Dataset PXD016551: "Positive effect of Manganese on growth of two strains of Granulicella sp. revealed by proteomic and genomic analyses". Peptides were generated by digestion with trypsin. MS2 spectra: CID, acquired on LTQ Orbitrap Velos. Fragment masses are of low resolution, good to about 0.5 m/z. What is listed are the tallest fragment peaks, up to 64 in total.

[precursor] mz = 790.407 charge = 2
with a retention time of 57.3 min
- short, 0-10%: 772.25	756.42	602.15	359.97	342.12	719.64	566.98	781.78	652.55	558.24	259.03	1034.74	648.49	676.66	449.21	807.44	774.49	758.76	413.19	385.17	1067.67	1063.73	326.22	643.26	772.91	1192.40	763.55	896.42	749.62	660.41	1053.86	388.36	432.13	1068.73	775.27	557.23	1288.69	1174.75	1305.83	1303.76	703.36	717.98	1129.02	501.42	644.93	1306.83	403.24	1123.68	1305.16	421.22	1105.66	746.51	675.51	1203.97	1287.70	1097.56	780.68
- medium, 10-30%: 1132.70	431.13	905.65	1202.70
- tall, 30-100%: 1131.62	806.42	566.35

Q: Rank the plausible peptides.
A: EFTAPEVSAM[Oxidation]ILQK
Match probability: 99%

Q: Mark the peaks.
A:
359.97: b3-H2O
388.36: y3
421.22: a4
431.13: b4-H2O
432.13: b4-H2O iso1
449.21: b4
501.42: y4
566.35: y10^2
602.15: y11^2
648.49: y5
652.55: y12^2
675.51: b6
719.64: y6
746.51: a7
756.42: b7-H2O
774.49: b7
806.42: y7
807.44: y7 iso1
905.65: y8
1034.74: y9
1131.62: y10
1132.70: y10 iso1
1174.75: b11-H2O
1202.70: y11
1287.70: b12-H2O
1303.76: y12
1305.83: b12
1306.83: b12 iso1

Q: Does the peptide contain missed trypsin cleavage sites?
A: There are none.